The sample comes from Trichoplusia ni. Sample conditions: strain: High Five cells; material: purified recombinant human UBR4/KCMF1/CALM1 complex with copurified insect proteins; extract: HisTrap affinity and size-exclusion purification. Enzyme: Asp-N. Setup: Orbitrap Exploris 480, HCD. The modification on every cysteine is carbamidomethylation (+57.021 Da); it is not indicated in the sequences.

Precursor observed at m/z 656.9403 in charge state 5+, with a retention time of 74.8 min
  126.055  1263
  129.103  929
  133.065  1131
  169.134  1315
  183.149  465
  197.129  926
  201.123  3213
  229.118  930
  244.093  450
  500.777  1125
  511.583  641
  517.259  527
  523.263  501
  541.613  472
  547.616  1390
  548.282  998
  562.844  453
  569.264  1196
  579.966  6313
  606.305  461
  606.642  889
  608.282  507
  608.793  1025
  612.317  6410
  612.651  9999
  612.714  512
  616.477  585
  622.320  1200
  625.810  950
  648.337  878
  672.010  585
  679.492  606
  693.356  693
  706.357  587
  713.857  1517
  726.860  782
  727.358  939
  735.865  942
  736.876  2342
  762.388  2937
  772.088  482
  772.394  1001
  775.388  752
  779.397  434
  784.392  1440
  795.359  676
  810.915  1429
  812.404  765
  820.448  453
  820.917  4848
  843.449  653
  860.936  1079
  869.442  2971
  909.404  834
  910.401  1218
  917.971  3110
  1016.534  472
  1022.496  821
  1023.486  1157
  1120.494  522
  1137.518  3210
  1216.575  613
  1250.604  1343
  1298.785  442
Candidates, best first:
* DLSDVHQDLNIPVPPPASAANEPNAKRQRM [0.90]
Formula: C139H226N44O46S
Explained intensity: 67%
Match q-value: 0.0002
Organism: Trichoplusia ni
Neutral mass: 3279.665 Da
Order taken from the database: D1-L2, S3-Q7, P12-V13, N21-E22, P23-M30
Ion assignments:
  126.055  1263 [none]
  129.103  929 [none]
  133.065  1131 [none]
  169.134  1315 [internal PV-CO]
  183.149  465 [none]
  197.129  926 [internal PV]
  201.123  3213 [a2]
  229.118  930 [b2]
  244.093  450 [internal QD]
  500.777  1125 [y8++]
  511.583  641 [none]
  517.259  527 [none]
  523.263  501 [none]
  541.613  472 [none]
  547.616  1390 [y15+++]
  548.282  998 [none]
  562.844  453 [none]
  569.264  1196 [b10++]
  579.966  6313 [y16+++]
  606.305  461 [none]
  606.642  889 [none]
  608.282  507 [none]
  608.793  1025 [none]
  612.317  6410 [y17+++]
  612.651  9999 [y17+++ M+1]
  612.714  512 [none]
  616.477  585 [none]
  622.320  1200 [y10++]
  625.810  950 [b11++]
  648.337  878 [none]
  672.010  585 [none]
  679.492  606 [none]
  693.356  693 [y12++]
  706.357  587 [none]
  713.857  1517 [none]
  726.860  782 [none]
  727.358  939 [none]
  735.865  942 [none]
  736.876  2342 [y13++]
  762.388  2937 [none]
  772.088  482 [none]
  772.394  1001 [b14++]
  775.388  752 [none]
  779.397  434 [none]
  784.392  1440 [none]
  795.359  676 [b7]
  810.915  1429 [none]
  812.404  765 [b15-NH3++]
  820.448  453 [none]
  820.917  4848 [b15++]
  843.449  653 [none]
  860.936  1079 [b16-NH3++]
  869.442  2971 [b16++]
  909.404  834 [none]
  910.401  1218 [b8]
  917.971  3110 [y17++]
  1016.534  472 [none]
  1022.496  821 [none]
  1023.486  1157 [b9]
  1120.494  522 [b10-NH3]
  1137.518  3210 [b10]
  1216.575  613 [none]
  1250.604  1343 [b11]
  1298.785  442 [none]